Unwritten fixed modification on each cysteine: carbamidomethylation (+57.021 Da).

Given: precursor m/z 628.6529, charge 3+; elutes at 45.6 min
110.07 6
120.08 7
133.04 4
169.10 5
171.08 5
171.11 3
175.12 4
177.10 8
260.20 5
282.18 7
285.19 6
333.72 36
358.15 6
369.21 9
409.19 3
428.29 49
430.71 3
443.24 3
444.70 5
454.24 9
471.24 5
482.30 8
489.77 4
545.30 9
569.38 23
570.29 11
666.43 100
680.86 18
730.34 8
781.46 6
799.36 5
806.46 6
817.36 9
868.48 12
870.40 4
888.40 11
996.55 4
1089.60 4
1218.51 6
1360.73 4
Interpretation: YGHLVCSAQSDPPALLR - almost certain
Mods: only the fixed ones | Theoretical neutral mass: 1882.9360 Da | Intensity explained: 64% | Bonds covered: 10 of 16 | Organism: Rattus norvegicus | Stretches of unproven order: Y1-H3, V5-C6, P13-L16
Annotated peaks:
110.07 6 imm. H
120.08 7 unassigned
133.04 4 imm. C(cam)
169.10 5 internal PA
171.08 5 unassigned
171.11 3 unassigned
175.12 4 y1
177.10 8 unassigned
260.20 5 unassigned
282.18 7 internal PAL
285.19 6 y5^2+
333.72 36 y6^2+
358.15 6 b3
369.21 9 unassigned
409.19 3 b7^2+
428.29 49 unassigned
430.71 3 unassigned
443.24 3 a4
444.70 5 b8^2+
454.24 9 unassigned
471.24 5 b4
482.30 8 unassigned
489.77 4 y9-H2O^2+
545.30 9 unassigned
569.38 23 y5
570.29 11 unassigned
666.43 100 y6
680.86 18 unassigned
730.34 8 b6
781.46 6 y7
799.36 5 b7-H2O
806.46 6 unassigned
817.36 9 b7
868.48 12 y8
870.40 4 b8-H2O
888.40 11 b8
996.55 4 y9
1089.60 4 unassigned
1218.51 6 b11
1360.73 4 unassigned

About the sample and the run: Organism(s): Rattus norvegicus. Protease: trypsin. Acquisition: HCD on Orbitrap Fusion.